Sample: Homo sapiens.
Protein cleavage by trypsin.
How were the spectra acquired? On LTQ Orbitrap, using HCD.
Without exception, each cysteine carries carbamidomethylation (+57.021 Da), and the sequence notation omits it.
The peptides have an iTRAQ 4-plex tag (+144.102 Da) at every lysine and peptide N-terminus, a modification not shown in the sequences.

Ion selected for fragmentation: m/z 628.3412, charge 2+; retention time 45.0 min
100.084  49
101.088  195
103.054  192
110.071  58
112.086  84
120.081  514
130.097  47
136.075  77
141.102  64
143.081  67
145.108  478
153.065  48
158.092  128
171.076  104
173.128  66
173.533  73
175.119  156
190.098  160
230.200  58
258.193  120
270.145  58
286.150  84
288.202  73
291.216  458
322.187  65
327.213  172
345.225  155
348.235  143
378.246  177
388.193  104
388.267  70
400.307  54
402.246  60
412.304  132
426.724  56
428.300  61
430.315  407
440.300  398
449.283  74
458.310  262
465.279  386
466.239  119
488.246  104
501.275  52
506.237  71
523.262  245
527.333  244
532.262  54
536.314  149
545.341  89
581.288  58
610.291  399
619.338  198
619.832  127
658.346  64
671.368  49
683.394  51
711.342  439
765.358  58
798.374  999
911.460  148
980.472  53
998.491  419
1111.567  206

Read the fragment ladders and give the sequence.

From precursor m/z 628.3412 and charge 2+, the neutral mass comes to 1254.668 Da.

Starting from water plus a proton (19.018), the y series reads from the C-terminus:
y1 175.119: +156.101 = R
y2 322.187: +147.068 = F
y4 466.239: +144.052 = tentatively G + S, order unknown
y5 523.262: +57.023 = G
y6 610.291: +87.029 = S
y7 711.342: +101.051 = T
y8 798.374: +87.032 = S
y9 911.460: +113.086 = L/I
y10 998.491: +87.031 = S
Subtracting the last y ion from MH+: 257.18 = L/I with the terminal +144.10

b ladder from the N-terminus, baseline proton = 1.007:
b1 258.193: +257.186 = L/I with the terminal +144.10
b2 345.225: +87.032 = S
b3 458.310: +113.085 = L/I
b4 545.341: +87.031 = S

Together the steps give LSLSTSG[144.052 Da]FR, with each open stretch written as its mass. Any L could be I.

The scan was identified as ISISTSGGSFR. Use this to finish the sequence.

144.052: GS, 144.053 by calculation
Calculated mass 1254.669 Da; observed 1254.668 Da.

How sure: confident, 99%
Peak annotations: 175.119 y1 | 322.187 y2 | 466.239 y4 | 523.262 y5 | 610.291 y6 | 711.342 y7 | 798.374 y8 | 911.460 y9 | 998.491 y10 | 258.193 b1 | 345.225 b2 | 458.310 b3 | 545.341 b4 | 158.092 y1-NH3 | 506.237 y5-NH3 | 980.472 y10-H2O | 327.213 b2-H2O | 440.300 b3-H2O | 527.333 b4-H2O | 230.200 a1 | 430.315 a3 | 619.338 parent-H2O 2+ | 619.832 parent-NH3 2+ | 112.086 imm. R-NH3 | 120.081 imm. F | 145.108 cleaved tag